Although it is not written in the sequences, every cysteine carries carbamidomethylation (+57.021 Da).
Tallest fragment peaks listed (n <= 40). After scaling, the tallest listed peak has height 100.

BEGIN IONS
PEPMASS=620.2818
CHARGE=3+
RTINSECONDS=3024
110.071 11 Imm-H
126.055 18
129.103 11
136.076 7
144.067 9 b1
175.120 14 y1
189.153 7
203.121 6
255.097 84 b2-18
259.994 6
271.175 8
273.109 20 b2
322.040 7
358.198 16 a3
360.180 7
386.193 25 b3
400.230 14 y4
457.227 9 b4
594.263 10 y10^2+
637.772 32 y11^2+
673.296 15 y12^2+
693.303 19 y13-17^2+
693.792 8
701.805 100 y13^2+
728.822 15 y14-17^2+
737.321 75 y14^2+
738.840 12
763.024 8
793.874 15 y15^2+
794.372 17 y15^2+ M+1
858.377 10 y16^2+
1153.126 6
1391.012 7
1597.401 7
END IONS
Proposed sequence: (+42.01)-TELAGASSSCCHRPAGR (confidence 0.99)
Elemental formula: C72H119N27O27S2 | Theoretical neutral mass: 1857.8210 Da | Bond coverage: 9 of 16 | Neutral mass: 1857.824 Da | Residues whose order the peaks leave open: S8-R13, P14-G16

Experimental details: The digest was prepared with trypsin. Fragment ions were generated by HCD.